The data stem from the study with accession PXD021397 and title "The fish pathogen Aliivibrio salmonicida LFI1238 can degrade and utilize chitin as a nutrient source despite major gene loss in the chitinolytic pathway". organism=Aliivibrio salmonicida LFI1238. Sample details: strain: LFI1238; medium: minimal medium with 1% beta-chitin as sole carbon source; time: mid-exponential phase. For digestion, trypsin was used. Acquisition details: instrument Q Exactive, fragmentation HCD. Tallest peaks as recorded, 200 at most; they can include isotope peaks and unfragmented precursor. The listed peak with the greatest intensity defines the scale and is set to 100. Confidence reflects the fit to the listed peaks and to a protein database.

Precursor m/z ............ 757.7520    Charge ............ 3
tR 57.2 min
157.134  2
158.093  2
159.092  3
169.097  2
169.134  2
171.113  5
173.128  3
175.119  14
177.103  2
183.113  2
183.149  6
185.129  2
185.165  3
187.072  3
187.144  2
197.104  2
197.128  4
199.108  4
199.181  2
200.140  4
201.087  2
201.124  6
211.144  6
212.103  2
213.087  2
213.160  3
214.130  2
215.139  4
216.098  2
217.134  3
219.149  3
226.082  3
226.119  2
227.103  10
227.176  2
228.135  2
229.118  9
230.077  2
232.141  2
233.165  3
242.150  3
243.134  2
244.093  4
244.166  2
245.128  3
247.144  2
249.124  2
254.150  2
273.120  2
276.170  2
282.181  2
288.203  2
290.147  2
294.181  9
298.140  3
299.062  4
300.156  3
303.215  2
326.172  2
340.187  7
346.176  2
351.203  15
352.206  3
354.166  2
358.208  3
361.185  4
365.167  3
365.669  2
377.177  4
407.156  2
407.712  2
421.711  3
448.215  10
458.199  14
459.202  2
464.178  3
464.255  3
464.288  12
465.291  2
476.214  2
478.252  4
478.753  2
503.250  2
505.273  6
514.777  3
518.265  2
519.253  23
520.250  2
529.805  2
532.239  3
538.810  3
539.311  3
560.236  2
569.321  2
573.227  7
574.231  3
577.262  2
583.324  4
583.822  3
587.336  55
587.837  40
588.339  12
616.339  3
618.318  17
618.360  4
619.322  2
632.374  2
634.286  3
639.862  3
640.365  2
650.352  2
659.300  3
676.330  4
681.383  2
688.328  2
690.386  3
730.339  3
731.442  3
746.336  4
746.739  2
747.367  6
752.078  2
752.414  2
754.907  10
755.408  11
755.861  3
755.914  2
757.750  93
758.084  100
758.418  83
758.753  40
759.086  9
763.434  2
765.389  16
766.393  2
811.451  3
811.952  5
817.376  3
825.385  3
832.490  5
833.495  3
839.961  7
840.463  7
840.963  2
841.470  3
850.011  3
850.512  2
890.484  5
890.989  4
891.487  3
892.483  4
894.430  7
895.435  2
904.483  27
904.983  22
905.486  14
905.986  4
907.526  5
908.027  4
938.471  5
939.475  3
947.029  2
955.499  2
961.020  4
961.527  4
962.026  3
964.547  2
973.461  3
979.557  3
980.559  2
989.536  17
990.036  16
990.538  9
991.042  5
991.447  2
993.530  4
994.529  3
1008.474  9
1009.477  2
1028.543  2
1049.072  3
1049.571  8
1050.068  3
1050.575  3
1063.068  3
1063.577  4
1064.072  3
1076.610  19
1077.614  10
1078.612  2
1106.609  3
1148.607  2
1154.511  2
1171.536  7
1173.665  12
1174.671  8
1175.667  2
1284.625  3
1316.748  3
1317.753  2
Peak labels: 294.181 = y2 +FK, 351.203 = y3 +G, 464.288 = y4 +L, 650.352 = y6 +GE, 763.434 = y7 +L, 892.483 = y8 +E, 993.530 = y9 +T, 1106.609 = y10 +I, 1316.748 = y12 +PI, 850.011 = y15^2 +RLL, 907.526 = y16^2 +D, 214.130 = b2 +GR, 458.199 = b4 +ED, 573.227 = b5 +D, 365.167 = b6^2 +R, 421.711 = b7^2 +L, 955.499 = b8 +L, 478.252 = b8^2, 583.324 = b10^2 +PI, 639.862 = b11^2 +I, 690.386 = b12^2 +T, 754.907 = b13^2 +E, 811.451 = b14^2 +L, 839.961 = b15^2 +G, 904.483 = b16^2 +E, 961.020 = b17^2 +L, 989.536 = b18^2 +G, 1063.068 = b19^2 +F, 276.170 = y2-18, 197.104 = b2-17, 825.385 = b7-17, 938.471 = b8-17, 518.265 = b9-17^2, 1148.607 = b10-17, 681.383 = b12-18^2, 752.078 = precursor-17^3, 757.750 = precursor^3, 300.156 = int ELG, 352.206 = y3 isotope, 365.669 = b6^2 isotope, 459.202 = b4 isotope, 465.291 = y4 isotope, 478.753 = b8^2 isotope, 574.231 = b5 isotope, 583.822 = b10^2 isotope, 640.365 = b11^2 isotope, 752.414 = precursor-17^3 isotope, 755.408 = b13^2 isotope, 755.914 = b13^2 2nd isotope, 758.084 = precursor^3 isotope, 758.418 = precursor^3 2nd isotope, 758.753 = precursor^3 3rd isotope, 811.952 = b14^2 isotope, 840.463 = b15^2 isotope, 840.963 = b15^2 2nd isotope, 841.470 = b15^2 3rd isotope, 850.512 = y15^2 isotope, 904.983 = b16^2 isotope, 905.486 = b16^2 2nd isotope, 905.986 = b16^2 3rd isotope, 908.027 = y16^2 isotope, 939.475 = b8-17 isotope, 961.527 = b17^2 isotope, 962.026 = b17^2 2nd isotope, 990.036 = b18^2 isotope, 990.538 = b18^2 2nd isotope, 991.042 = b18^2 3rd isotope, 994.529 = y9 isotope, 1063.577 = b19^2 isotope, 1064.072 = b19^2 2nd isotope, 1317.753 = y12 isotope
Suggested sequence: GREDDRLLPIITELGELGFK (confident, 99%)
Mods: none; Chemical formula: C101H167N27O32; Monoisotopic mass: 2270.2270 Da; Precursor mass error: +3.1 ppm; Share of listed intensity explained: 52%; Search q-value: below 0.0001
Another precursor seems to contribute: IDLPPFTLIGATTR, 2+, precursor 757.93. Ions: 175.119 = y1, 229.118 = b2, 505.273 = y5, 618.360 = y6, 731.442 = y7, 832.490 = y8, 979.557 = y9, 1076.610 = y10, 1173.665 = y11